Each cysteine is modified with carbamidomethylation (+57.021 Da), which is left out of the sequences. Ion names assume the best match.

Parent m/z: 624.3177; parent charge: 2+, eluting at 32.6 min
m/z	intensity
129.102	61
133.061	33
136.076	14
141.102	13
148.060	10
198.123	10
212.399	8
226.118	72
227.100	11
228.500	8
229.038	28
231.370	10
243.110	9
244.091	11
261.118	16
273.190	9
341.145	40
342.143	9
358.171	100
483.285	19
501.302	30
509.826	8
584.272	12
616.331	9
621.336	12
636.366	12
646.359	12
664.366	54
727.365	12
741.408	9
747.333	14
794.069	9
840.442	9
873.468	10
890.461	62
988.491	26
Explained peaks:
  133.061 y1
  136.076 imm Y
  198.123 PQ-28 internal
  226.118 PQ internal
  243.110 y2-18
  244.091 y2-17
  261.118 y2
  273.190 a3
  341.145 y3-17
  358.171 y3
  501.302 b5
  584.272 y5
  646.359 b6-18
  664.366 b6
  747.333 y6
  890.461 b8
Best match: KTATVYPEPQN - confident, 99%
Modified residues: none; Formula: C55H86N14O19; Monoisotopic mass: 1246.6194 Da; Backbone bonds with an ion: 5 of 10; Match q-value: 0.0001; Source protein: NADP-dependent malic enzyme (ME1, P48163); Organism: Homo sapiens; Precursor neutral mass: 1246.621 Da; Order taken from the database: K1-V5, P7-E8

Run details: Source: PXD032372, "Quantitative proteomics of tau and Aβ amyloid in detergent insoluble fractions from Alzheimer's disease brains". Species sampled: Homo sapiens. Conditions of this sample: material: frontal cortex; clinical group: Alzheimer's disease. Digestion enzyme: Lys-N. Instrument: Orbitrap Eclipse, HCD.